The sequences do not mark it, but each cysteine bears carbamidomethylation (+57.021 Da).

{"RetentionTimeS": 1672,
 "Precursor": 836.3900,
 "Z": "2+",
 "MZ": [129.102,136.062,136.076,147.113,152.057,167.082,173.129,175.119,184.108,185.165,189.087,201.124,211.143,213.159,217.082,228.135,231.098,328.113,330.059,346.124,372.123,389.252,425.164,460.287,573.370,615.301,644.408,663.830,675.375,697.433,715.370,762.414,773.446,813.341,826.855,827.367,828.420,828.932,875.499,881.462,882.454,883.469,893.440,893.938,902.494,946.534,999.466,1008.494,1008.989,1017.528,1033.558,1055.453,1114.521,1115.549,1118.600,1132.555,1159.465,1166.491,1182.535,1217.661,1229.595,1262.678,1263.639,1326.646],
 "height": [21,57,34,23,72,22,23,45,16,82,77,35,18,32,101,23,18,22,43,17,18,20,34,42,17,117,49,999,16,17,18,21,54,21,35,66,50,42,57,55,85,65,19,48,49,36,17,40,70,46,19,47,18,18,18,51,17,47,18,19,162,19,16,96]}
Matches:
1. SEEPPDDEEALATIR	near certain, 99%
PTMs: none | Calculated mass: 1670.7635 Da | Precursor mass error: +1.1 ppm | Explained intensity: 57% | Cleavages seen: 12 of 14 | Protein's organism: Homo sapiens | Neutral mass: 1670.765 Da
Interpreted peaks: 175.12 is y(1); 189.09 is a(2); 217.08 is b(2); 328.11 is b(3)-H2O; 346.12 is b(3); 389.25 is y(3); 425.16 is b(4)-H2O; 460.29 is y(4); 573.37 is y(5); 615.30 is y(11)^2+; 644.41 is y(6); 663.83 is y(12)^2+; 773.45 is y(7); 902.49 is y(8); 1017.53 is y(9); 1114.52 is y(10)-H2O; 1132.56 is y(10); 1229.60 is y(11); 1326.65 is y(12)

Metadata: Sample source (organism): Homo sapiens. Experimental condition: run type: fraction series; strain: Hep3B; material: cells; health: hepatocellular carcinoma; method: Q Exactive, data-dependent LC-MS/MS; fraction: fraction 13. Fragmentation used: HCD.